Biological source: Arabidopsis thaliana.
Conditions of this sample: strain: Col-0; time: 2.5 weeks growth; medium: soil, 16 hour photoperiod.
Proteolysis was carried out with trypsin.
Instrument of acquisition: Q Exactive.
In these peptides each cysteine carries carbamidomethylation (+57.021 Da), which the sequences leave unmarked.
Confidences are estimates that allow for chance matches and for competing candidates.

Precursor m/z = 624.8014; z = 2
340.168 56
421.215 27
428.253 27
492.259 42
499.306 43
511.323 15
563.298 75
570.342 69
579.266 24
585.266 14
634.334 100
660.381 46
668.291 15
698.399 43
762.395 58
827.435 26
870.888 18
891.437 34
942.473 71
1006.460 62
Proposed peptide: ELDEQAAAVM(ox)R, probability 99%
Molecular formula: C50H85N15O20S; Precursor error: +5.3 ppm; Intensity explained: 53%; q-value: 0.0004; Observed mass: 1247.588 Da
Ion assignments:
y4 492.259
y5 563.298
y6 634.334
b6-H2O 668.291
y7-CH4SO 698.399
y7 762.395
y8-CH4SO 827.435
y8 891.437
y9 1006.460